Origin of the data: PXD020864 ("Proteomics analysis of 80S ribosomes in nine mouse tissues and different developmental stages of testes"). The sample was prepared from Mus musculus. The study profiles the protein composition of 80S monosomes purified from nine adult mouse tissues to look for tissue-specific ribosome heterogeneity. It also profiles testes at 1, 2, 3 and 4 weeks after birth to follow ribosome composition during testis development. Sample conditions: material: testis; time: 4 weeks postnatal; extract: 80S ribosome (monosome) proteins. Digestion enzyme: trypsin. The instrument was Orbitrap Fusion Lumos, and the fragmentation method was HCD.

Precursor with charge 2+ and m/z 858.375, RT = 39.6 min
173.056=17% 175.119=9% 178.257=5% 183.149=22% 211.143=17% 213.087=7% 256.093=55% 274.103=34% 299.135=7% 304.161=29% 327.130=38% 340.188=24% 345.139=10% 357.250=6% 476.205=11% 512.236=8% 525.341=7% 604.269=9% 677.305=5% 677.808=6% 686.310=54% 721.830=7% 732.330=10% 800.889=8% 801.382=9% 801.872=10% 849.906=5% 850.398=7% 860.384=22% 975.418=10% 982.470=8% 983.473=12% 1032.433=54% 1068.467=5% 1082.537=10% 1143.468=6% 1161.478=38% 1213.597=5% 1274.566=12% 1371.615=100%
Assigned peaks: b1 = 173.056 | y1 = 175.119 | PL-28 internal = 183.149 | PL internal = 211.143 | b2-18 = 256.093 | b2 = 274.103 | y2 = 304.161 | b3-18 = 327.130 | PLE internal = 340.188 | b3 = 345.139 | y4 = 476.205 | PLEGD internal = 512.236 | y5 = 604.269 | y12-18(2+) = 677.305 | y12-18(2+) 13C = 677.808 | y12(2+) = 686.310 | y13(2+) = 721.830 | y6 = 732.330 | y7 = 860.384 | y8 = 975.418 | y9 = 1032.433 | y10-18 = 1143.468 | y10 = 1161.478 | y11 = 1274.566 | y12 = 1371.615
Proposed sequence: [Carbamyl]-ETAPLEGDQQQGDER
Certainty: 0.90
PTMs: carbamylation on the N-terminus | Molecular formula: C67H106N22O31 | Explained intensity: 85% | Bonds covered: 13 of 14 | Taxon: Mus musculus | Observed mass: 1714.735 Da | Order not fixed by the main ion series: G12-D13